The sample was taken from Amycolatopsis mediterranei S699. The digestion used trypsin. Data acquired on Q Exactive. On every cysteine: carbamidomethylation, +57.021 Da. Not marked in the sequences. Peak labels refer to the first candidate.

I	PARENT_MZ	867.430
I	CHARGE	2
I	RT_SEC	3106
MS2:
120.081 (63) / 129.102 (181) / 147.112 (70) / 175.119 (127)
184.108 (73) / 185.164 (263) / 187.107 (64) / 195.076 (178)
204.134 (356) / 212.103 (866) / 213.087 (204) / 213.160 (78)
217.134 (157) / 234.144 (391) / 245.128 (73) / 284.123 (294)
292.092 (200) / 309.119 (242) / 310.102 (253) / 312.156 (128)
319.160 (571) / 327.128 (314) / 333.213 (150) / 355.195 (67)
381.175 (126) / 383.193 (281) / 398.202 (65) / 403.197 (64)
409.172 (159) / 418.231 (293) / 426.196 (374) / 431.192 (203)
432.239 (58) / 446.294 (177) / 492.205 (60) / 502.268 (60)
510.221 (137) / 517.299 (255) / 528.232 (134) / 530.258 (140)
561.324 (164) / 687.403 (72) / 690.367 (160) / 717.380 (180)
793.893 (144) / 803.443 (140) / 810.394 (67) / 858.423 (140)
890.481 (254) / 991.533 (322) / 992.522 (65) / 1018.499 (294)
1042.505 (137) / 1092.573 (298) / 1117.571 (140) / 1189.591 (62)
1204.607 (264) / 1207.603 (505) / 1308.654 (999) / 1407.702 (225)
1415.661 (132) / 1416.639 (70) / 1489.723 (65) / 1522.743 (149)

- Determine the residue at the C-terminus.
  Lysine (K)

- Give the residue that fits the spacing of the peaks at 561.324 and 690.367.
  A residue mass of 129.043, that of glutamate (E), matches the observed gap of 129.043.

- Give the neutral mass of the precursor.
  Subtract 1.00728 from the m/z and multiply the result by 2: 1732.845 Da.

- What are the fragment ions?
  1308.654: y12; 212.103: b2; 1207.603: y11; 234.144: y2; 426.196: b4; 991.533: y9; 327.128: b3; 1092.573: y10; 185.164: internal LV-CO; 890.481: y8; 310.102: b3-NH3; 309.119: b3-H2O; 1407.702: y13; 213.087: internal PD; 129.102: y1-H2O; 195.076: b2-NH3; 446.294: y4; 561.324: y5; 690.367: y6; 409.172: b4-NH3; 333.213: y3; 1522.743: y14; 803.443: y7; 858.423: prec-H2O^2; 510.221: b5-NH3; 528.232: internal PDVTD; 312.156: internal PDV; 213.160: internal LV; 184.108: a2; 147.112: y1; 810.394: y15^2; 398.202: a4; 187.107: internal VS; 1189.591: y11-H2O

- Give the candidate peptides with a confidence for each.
  NPDVTDTTSLEDLVSK
Estimated confidence: secure, 99%
Likely also present: FPGEVSVSDEGIVVDGK (2+, m/z 867.43): 204.134: y2; 245.128: b2; 319.160: y3; 418.231: y4; 431.192: b4; 517.299: y5; 530.258: b5; 687.403: y7; 1018.499: y10; 1117.571: y11; 1204.607: y12